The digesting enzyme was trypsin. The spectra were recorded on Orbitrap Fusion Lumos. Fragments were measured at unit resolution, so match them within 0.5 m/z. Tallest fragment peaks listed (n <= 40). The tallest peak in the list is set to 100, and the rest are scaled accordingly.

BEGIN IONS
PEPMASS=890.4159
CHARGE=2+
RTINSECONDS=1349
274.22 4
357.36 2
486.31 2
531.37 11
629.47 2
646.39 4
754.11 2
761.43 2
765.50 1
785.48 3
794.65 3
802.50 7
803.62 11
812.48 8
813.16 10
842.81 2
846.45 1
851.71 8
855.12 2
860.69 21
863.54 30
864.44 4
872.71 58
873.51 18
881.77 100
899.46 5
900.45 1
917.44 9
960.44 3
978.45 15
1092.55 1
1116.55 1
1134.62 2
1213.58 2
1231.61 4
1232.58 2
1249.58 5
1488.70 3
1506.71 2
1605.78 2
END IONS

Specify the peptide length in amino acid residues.
The peptide is 15 residues long.

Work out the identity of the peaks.
* 274.22 = y(2)
* 531.37 = y(5)
* 646.39 = y(6)
* 802.50 = y(7)
* 917.44 = y(8)
* 812.48 = y(14) 2+
* 486.31 = b(4)
* 863.54 = b(7)
* 978.45 = b(8)
* 1134.62 = b(9)
* 1249.58 = b(10)
* 1506.71 = b(13)
* 785.48 = y(7)-NH3
* 899.46 = y(8)-H2O
* 846.45 = b(7)-NH3
* 960.44 = b(8)-H2O
* 1116.55 = b(9)-H2O
* 1231.61 = b(10)-H2O
* 1488.70 = b(13)-H2O
* 803.62 = b(14) 2+ or y(14)-H2O 2+
* 881.77 = parent-H2O 2+
* 864.44 = b(7) isotope

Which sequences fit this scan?
RAEEYVDDRDAGEVR (confident)

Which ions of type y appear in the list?
y2, y5, y6, y7, y8 and y14.

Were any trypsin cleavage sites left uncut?
Missed cleavages: 2; C-terminal to R1 and R9.

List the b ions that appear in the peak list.
b4, b7, b8, b9, b10 and b13.

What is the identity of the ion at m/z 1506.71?
Ion b(13) is the peak at m/z 1506.71: the first 13 residues (RAEEYVDDRDAGE), charge 1+.